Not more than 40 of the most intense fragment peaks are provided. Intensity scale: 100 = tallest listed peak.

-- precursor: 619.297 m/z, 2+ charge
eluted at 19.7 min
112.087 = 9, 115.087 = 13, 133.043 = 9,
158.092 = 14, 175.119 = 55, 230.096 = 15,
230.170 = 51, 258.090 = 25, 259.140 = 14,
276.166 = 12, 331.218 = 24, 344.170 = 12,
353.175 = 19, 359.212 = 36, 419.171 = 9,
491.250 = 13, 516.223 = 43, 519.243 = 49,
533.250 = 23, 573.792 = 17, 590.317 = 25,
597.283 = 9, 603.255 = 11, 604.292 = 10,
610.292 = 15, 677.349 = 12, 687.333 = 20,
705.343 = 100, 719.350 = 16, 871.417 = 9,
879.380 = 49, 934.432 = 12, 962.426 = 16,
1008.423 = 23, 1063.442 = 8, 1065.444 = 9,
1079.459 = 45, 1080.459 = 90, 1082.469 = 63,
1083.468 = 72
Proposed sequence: [TMT6plex]-EC[Carbamidomethyl]VSPC[Carbamidomethyl]TR
Chance of being right: 0.99
Molecular formula: C46[13C]4H85N14[15N]O17S2
Matched intensity: 63%
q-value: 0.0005
Protein match: von Willebrand factor (Vwf, F1M957)
Residues: 303-310
Protein's organism: Rattus norvegicus
What each peak is: 112.087 -> imm(R-NH3); 133.043 -> imm(C(cam)); 158.092 -> y1-NH3; 175.119 -> y1; 230.096 -> int(PC[Carbamidomethyl]-CO); 230.170 -> cleaved tag; 258.090 -> int(PC[Carbamidomethyl]); 259.140 -> y2-NH3; 276.166 -> y2; 331.218 -> a1; 359.212 -> b1; 419.171 -> y3-NH3; 491.250 -> a2; 516.223 -> y4-NH3; 519.243 -> b2; 533.250 -> y4; 590.317 -> a3; 603.255 -> y5-NH3; 610.292 -> precursor-H2O(2+); 677.349 -> a4; 687.333 -> b4-H2O; 705.343 -> b4; 719.350 -> y6; 879.380 -> y7; 934.432 -> a6; 962.426 -> b6

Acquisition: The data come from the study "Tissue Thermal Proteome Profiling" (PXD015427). Taxonomy: Rattus norvegicus. Digestion enzyme: trypsin. Spectra were acquired by HCD fragmentation; the instrument was Q Exactive.